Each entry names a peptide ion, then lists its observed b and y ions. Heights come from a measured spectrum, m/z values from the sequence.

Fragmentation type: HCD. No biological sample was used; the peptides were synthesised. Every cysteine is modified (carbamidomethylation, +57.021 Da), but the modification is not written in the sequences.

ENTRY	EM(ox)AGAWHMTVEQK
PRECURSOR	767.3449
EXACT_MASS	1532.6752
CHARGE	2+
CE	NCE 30
peak_mz	RelativeIntensity	annotation
147.113	413	y1
275.171	529	y2
277.085	279	b2
348.122	63	b3
404.214	310	y3
405.144	64	b4
436.718	68	y7^2
476.181	147	b5
503.282	160	y4
529.758	144	y8^2
593.787	209	y10^2
604.330	508	y5
629.306	432	y11^2
662.260	53	b6
702.824	165	y12^2
799.319	206	b7
872.429	999	y7
930.360	66	b8
1031.407	61	b9
1058.509	626	y8
1130.476	80	b10
1186.567	322	y10
1257.604	539	y11
1259.518	275	b11

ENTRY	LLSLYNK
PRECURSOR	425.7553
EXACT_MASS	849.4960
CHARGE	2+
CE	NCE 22
peak_mz	RelativeIntensity	annotation
147.113	96	y1
227.175	319	b2
261.156	46	y2
314.207	30	b3
424.219	63	y3
537.303	91	y4
624.335	999	y5
737.419	134	y6

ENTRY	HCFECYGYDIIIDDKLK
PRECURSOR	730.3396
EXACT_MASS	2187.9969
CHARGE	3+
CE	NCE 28
peak_mz	RelativeIntensity	annotation
147.113	95	y1
298.097	55	b2
367.623	64	b5^2
388.292	117	y3
422.761	77	y7^2
477.665	69	b7^2
503.319	149	y4
536.816	80	y9^2
574.208	161	b4
616.710	78	b9^2
618.346	534	y5
618.348	534	y10^2
731.430	999	y6
734.238	363	b5
808.405	49	y13^2
844.514	862	y7
897.302	286	b6
954.323	653	b7
957.598	207	y8
1072.625	374	y9
1232.414	585	b9
1345.498	244	b10

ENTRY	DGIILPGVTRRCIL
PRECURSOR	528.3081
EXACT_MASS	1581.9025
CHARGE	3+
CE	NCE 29
peak_mz	RelativeIntensity	annotation
132.102	34	y1
173.056	13	b2
245.186	17	y2
286.140	103	b3
399.224	28	b4
487.782	4	y8^2
512.308	5	b5
536.308	308	y9^2
592.850	366	y10^2
649.392	999	y11^2
669.869	33	b12^2
705.934	33	y12^2
726.411	8	b13^2
734.445	8	y13^2

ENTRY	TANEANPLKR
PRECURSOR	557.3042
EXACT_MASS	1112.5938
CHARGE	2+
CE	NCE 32
peak_mz	RelativeIntensity	annotation
173.092	418	b2
175.119	796	y1
287.135	187	b3
303.214	101	y2
349.719	38	y6^2
414.240	66	y7^2
416.178	112	b4
416.298	35	y3
471.262	633	y8^2
487.215	43	b5
506.780	298	y9^2
513.351	805	y4
601.258	18	b6
627.394	626	y5
698.431	999	y6
827.473	526	y7
941.516	904	y8
1012.553	62	y9

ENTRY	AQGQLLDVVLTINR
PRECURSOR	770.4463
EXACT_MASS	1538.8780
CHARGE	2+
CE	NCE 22
peak_mz	RelativeIntensity	annotation
175.119	77	y1
200.103	507	b2
257.124	88	b3
289.162	382	y2
385.183	318	b4
402.246	375	y3
498.267	479	b5
503.294	853	y4
578.358	11	y10^2
611.351	434	b6
616.378	820	y5
642.388	51	y11^2
670.898	185	y12^2
715.446	746	y6
726.378	220	b7
734.928	85	y13^2
814.515	333	y7
825.446	281	b8
924.515	316	b9
929.541	999	y8
1037.599	288	b10
1042.625	832	y9
1138.647	93	b11
1155.710	422	y10
1251.731	34	b12
1283.768	55	y11
1340.790	442	y12
1365.774	25	b13

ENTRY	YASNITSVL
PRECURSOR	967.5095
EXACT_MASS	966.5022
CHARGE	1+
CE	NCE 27
peak_mz	RelativeIntensity	annotation
235.108	190	b2
322.140	93	b3
436.183	575	b4
549.267	999	b5
650.314	397	b6
737.346	279	b7
836.415	384	b8

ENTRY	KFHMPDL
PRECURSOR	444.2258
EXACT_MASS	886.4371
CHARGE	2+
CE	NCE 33
peak_mz	RelativeIntensity	annotation
132.102	798	y1
247.129	280	y2
272.639	32	b4^2
276.171	92	b2
321.165	68	b5^2
344.182	999	y3
378.679	620	b6^2
413.230	467	b3
475.222	232	y4
544.270	646	b4
612.281	23	y5
641.323	27	b5
756.350	160	b6
759.349	33	y6

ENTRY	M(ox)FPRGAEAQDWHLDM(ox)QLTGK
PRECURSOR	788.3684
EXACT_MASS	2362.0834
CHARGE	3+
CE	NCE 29
peak_mz	RelativeIntensity	annotation
147.113	299	y1
204.134	639	y2
305.182	589	y3
418.266	104	y4
502.735	72	b9^2
529.769	426	y9^2
548.265	71	b4
560.248	198	b10^2
622.808	629	y10^2
653.288	86	b11^2
680.322	71	y11^2
693.360	216	y6
721.817	613	b12^2
778.359	207	b13^2
779.870	289	y13^2
805.366	145	b7
808.387	454	y7
835.873	391	b14^2
876.403	145	b8
908.420	240	y16^2
909.390	360	b15^2
921.471	512	y8
973.420	488	b16^2
1004.462	83	b9
1029.962	208	b17^2
1034.997	150	y18^2
1058.530	314	y9
1119.489	999	b10
1305.568	351	b11

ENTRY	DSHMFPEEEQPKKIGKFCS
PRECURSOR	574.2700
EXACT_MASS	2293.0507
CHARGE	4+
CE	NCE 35
peak_mz	RelativeIntensity	annotation
106.050	174	y1
203.066	24	b2
236.086	20	b4^2
266.081	273	y2
309.621	35	b5^2
340.125	999	b3
355.536	13	y9^3
358.147	191	b6^2
413.149	112	y3
420.226	108	y7^2
422.668	32	b7^2
441.236	8	y11^3
471.166	896	b4
484.273	41	y8^2
487.190	32	b8^2
532.800	324	y9^2
541.244	51	y4
559.615	344	y14^3
596.829	35	y10^2
598.265	249	y5
618.234	974	b5
661.350	202	y11^2
711.349	121	y6
715.287	22	b6
725.872	340	y12^2
790.393	223	y13^2
838.919	131	y14^2
839.444	222	y7
844.329	60	b7
967.539	30	y8
973.372	28	b8
1064.592	128	y9

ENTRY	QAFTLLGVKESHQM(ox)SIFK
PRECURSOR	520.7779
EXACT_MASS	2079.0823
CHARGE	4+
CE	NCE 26
peak_mz	RelativeIntensity	annotation
147.113	123	y1
200.103	62	b2
294.181	66	y2
347.171	9	b3
385.199	52	y6^2
417.545	13	y10^3
437.907	7	b12^3
450.568	28	y11^3
453.729	21	y7^2
469.575	174	y12^3
494.297	28	y4
497.245	141	y8^2
507.269	449	y13^3
544.964	604	y14^3
561.303	65	b5
578.647	999	y15^3
625.814	148	y10^2
627.669	670	y16^3
641.333	47	y5
645.333	37	b17^3
651.349	101	y17^3
674.387	22	b6
675.348	76	y11^2
703.858	660	y12^2
731.409	28	b7
760.401	426	y13^2
769.391	65	y6
816.943	130	y14^2
867.466	69	y15^2
993.482	12	y8
1122.525	10	y9

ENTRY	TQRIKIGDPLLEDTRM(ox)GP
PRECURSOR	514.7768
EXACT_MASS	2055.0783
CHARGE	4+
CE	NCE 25
peak_mz	RelativeIntensity	annotation
116.071	96	y1
173.092	47	y2
230.114	14	b2
289.142	23	y5^2
320.127	18	y3
337.198	23	b9^3
346.655	41	y6^2
386.215	8	b3
411.177	35	y7^2
412.587	12	b11^3
456.767	136	b8^2
467.719	70	y8^2
476.229	49	y4
499.299	63	b4
505.293	267	b9^2
561.835	999	b10^2
577.276	102	y5
579.660	40	b15^3
618.377	311	b11^2
627.394	13	b5
628.672	58	b16^3
647.679	97	b17^3
682.898	43	b12^2
692.303	238	y6
740.412	49	b13^2
821.346	260	y7
912.526	18	b8
934.430	65	y8